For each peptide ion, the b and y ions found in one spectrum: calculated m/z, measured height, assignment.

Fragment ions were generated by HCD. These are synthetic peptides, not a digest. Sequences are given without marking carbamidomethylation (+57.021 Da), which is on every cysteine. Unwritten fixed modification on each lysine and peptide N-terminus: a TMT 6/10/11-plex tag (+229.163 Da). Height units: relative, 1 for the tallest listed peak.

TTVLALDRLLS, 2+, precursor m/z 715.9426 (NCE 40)
106.0499 0.02 (y1+)
219.1339 0.07 (y2+)
331.2179 0.32 (b1+)
432.2656 0.32 (b2+)
488.3191 0.80 (y4+)
531.3340 0.56 (b3+)
550.3373 0.87 (b8++)
603.3461 0.07 (y5+)
606.8793 0.20 (b9++)
644.4180 0.75 (b4+)
663.4213 0.27 (b10++)
715.4551 1.00 (b5+)
716.4301 0.14 (y6+)
787.4672 0.20 (y7+)
828.5392 0.22 (b6+)
900.5513 0.27 (y8+)
943.5662 0.34 (b7+)
999.6197 0.16 (y9+)
1100.6674 0.26 (y10+)
1212.7513 0.04 (b9+)

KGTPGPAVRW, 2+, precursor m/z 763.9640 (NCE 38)
205.0972 0.09 (y1+)
361.1983 0.12 (y2+)
450.2894 0.40 (b5++)
460.2667 0.06 (y3+)
498.8158 0.13 (b6++)
534.3343 1.00 (b7++)
583.8685 0.41 (b8++)
587.4281 0.41 (b1+)
628.3566 0.08 (y5+)
644.4496 0.17 (b2+)
661.9191 0.52 (b9++)
745.4973 0.48 (b3+)
782.4308 0.47 (y7+)
883.4785 0.04 (y8+)
899.5715 0.15 (b5+)
940.4999 0.30 (y9+)
1067.6614 0.12 (b7+)
1166.7297 0.12 (b8+)

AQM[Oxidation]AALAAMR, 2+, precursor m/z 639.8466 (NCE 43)
175.1190 1.00 (y1+)
301.2073 0.74 (b1+)
306.1594 0.09 (y2+)
377.1966 0.11 (y3+)
429.2659 0.42 (b2+)
448.2337 0.15 (y4+)
561.3177 0.11 (y5+)
576.3013 0.07 (b3+)
632.3549 0.29 (y6+)
647.3384 0.12 (b4+)
703.3920 0.42 (y7+)
718.3755 0.20 (b5+)
831.4596 0.05 (b6+)
902.4967 0.04 (b7+)
973.5338 0.05 (b8+)

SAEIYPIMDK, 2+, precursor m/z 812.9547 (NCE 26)
317.2022 0.14 (b1+)
376.2757 0.89 (y1+)
388.2393 0.16 (b2+)
491.3027 0.14 (y2+)
517.2819 0.65 (b3+)
622.3431 0.15 (y3+)
630.3660 0.65 (b4+)
735.4272 0.16 (y4+)
793.4293 0.83 (b5+)
832.4800 1.00 (y5+)
995.5433 0.47 (y6+)
1003.5662 0.15 (b7+)
1108.6274 0.20 (y7+)
1134.6067 0.06 (b8+)
1237.6699 0.09 (y8+)
1249.6335 0.38 (b9+)
1308.7070 0.07 (y9+)